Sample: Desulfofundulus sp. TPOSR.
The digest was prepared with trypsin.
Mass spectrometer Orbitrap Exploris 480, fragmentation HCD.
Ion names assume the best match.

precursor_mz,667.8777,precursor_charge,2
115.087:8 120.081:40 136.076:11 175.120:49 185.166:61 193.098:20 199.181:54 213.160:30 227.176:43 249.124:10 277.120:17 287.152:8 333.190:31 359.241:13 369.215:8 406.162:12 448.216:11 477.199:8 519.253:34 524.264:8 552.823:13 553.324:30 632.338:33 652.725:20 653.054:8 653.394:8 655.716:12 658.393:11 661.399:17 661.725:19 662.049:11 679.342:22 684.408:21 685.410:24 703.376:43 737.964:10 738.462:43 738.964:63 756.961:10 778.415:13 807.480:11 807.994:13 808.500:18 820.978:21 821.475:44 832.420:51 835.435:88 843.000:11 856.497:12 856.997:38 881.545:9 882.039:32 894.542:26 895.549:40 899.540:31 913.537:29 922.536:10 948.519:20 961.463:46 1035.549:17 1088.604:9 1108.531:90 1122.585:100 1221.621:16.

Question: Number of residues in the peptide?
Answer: It has 12 residues.

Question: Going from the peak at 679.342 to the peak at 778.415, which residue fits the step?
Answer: The residue mass of valine (V) is 99.068, which matches the gap of 99.073.

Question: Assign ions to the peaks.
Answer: {"120.081": "imm F", "175.120": "y(1)", "185.166": "a(2)", "213.160": "b(2)", "369.215": "b(4)-H2O", "406.162": "internal EEF", "679.342": "y(5)", "778.415": "y(6)", "835.435": "y(7)", "948.519": "y(8)", "1035.549": "y(9)", "1122.585": "y(10)"}

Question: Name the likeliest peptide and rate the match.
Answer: LVSSLGVEEFVR
Match confidence: 0.90

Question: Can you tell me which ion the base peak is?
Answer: The identity of the m/z 1122.585 peak is y(10): the last 10 residues (SSLGVEEFVR), charge 1+.

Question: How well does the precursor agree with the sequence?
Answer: Calculated m/z 667.8694 implies an error of +12.5 ppm.

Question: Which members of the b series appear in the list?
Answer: b2.